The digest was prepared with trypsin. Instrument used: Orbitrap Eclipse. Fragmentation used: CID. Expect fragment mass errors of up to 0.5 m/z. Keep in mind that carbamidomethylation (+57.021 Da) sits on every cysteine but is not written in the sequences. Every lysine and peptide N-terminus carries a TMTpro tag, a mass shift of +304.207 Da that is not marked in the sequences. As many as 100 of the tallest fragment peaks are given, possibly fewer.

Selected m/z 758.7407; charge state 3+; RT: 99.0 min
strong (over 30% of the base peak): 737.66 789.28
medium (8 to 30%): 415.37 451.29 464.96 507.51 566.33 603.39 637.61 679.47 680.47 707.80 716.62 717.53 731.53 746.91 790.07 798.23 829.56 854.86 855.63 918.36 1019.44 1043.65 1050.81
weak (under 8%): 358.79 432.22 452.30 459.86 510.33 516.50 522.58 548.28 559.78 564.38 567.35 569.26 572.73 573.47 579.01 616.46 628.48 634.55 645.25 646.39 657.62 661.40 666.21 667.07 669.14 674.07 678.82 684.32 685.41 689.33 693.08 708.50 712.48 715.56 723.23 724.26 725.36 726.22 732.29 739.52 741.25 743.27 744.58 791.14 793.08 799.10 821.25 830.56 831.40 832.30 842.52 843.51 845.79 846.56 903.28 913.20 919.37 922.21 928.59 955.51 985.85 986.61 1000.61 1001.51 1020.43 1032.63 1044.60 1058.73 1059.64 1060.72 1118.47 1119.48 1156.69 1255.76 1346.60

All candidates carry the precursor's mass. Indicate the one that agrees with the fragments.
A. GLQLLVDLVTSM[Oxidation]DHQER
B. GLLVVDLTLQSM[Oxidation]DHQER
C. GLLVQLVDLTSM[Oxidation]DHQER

A.

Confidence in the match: secure, 99%
Fragment matches: 432.22 y3 | 569.26 y4 | 684.32 y5 | 831.40 y6 | 918.36 y7 | 1019.44 y8 | 510.33 y8^2 | 1118.47 y9 | 559.78 y9^2 | 1346.60 y11 | 603.39 b3 | 716.62 b4 | 829.56 b5 | 928.59 b6 | 464.96 b6^2 | 1043.65 b7 | 1156.69 b8 | 1255.76 b9 | 1050.81 b16^2 | 717.53 b4 13C | 830.56 b5 13C | 832.30 y6 13C | 919.37 y7 13C | 1020.43 y8 13C | 1044.60 b7 13C | 1119.48 y9 13C